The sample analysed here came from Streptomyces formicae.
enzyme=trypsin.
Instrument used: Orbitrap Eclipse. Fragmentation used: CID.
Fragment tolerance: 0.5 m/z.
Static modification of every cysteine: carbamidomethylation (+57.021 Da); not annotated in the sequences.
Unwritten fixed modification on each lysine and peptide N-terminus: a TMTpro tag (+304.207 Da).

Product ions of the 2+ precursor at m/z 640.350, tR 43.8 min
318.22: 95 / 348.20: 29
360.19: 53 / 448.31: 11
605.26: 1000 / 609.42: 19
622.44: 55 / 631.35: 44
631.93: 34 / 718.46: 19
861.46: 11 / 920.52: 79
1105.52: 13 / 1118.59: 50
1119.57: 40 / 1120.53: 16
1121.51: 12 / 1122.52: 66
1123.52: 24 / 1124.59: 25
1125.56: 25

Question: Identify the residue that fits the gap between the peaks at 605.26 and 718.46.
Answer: The two peaks differ by 113.20; this matches leucine or isoleucine (L/I), residue mass 113.08.

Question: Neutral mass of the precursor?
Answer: 1278.685 Da. Working: subtract the proton mass 1.00728 from the m/z, then multiply by 2.

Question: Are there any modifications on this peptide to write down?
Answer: Modifications to report: none.

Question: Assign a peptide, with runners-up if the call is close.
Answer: NSVLSDNAR
Certainty: firm, 99%

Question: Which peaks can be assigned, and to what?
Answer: y3 = 360.19, y8 = 861.46, b3 = 605.26, b4 = 718.46, b6 = 920.52, b8 = 1105.52, parent-H2O²⁺ = 631.35

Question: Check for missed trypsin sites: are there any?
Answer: No missed sites.

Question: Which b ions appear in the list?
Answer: b3, b4, b6 and b8.

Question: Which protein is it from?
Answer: Beta-lactamase (KY5_2906c, A0A291Q913), residues 189 to 197.

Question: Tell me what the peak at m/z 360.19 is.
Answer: The ion y3 gives the peak at m/z 360.19; it corresponds to the last 3 residues (NAR), charge 1+.